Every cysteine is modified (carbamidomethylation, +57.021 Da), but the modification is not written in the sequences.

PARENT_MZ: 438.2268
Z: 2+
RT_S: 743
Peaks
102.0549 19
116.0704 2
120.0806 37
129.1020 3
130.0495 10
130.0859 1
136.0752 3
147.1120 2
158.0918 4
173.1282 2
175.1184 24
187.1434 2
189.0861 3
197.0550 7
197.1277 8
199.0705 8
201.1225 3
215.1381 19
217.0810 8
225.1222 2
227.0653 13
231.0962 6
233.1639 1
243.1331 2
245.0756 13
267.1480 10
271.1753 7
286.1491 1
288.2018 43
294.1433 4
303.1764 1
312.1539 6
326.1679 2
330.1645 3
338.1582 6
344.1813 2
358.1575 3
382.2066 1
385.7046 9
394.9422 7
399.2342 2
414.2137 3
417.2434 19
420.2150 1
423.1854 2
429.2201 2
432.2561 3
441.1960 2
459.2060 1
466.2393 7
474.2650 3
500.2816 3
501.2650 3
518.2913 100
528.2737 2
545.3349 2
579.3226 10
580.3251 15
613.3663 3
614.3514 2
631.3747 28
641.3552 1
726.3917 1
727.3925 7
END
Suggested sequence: [Formyl]-SEITELR
Estimated confidence: 85%
Modifications: formylation on the N-terminus
Molecular formula: C36H62N10O15
Precursor mass error: -0.6 ppm
Bond coverage: 5 of 6
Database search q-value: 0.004
Precursor neutral mass: 874.439 Da
Residues the ladder does not order: S1-E2
Interpreted peaks:
* 102.0549 = immonium E
* 158.0918 = y1-NH3
* 175.1184 = y1
* 187.1434 = internal-IT-CO
* 197.1277 = internal-IT-H2O
* 215.1381 = internal-IT
* 217.0810 = a2
* 225.1222 = internal-EI-H2O
* 227.0653 = b2-H2O
* 231.0962 = internal-TE
* 243.1331 = internal-EI
* 245.0756 = b2
* 271.1753 = y2-NH3
* 288.2018 = y2
* 326.1679 = internal-EIT-H2O
* 330.1645 = a3
* 344.1813 = internal-EIT
* 358.1575 = b3
* 399.2342 = y3-H2O
* 417.2434 = y3
* 429.2201 = precursor-H2O 2+
* 441.1960 = b4-H2O
* 459.2060 = b4
* 500.2816 = y4-H2O
* 501.2650 = y4-NH3
* 518.2913 = y4
* 613.3663 = y5-H2O
* 614.3514 = y5-NH3
* 631.3747 = y5

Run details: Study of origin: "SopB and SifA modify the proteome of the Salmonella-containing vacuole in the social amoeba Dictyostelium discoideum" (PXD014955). Species in the dataset: Dictyostelium discoideum and Salmonella enterica subsp. enterica serovar Typhimurium str. 14028S. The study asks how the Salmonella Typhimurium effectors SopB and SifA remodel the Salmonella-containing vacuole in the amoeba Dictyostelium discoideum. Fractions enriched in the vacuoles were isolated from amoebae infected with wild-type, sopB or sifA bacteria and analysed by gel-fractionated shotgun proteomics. Conditions of this sample: fraction: gel slice 1. Protease used: trypsin. Setup: Q Exactive, HCD.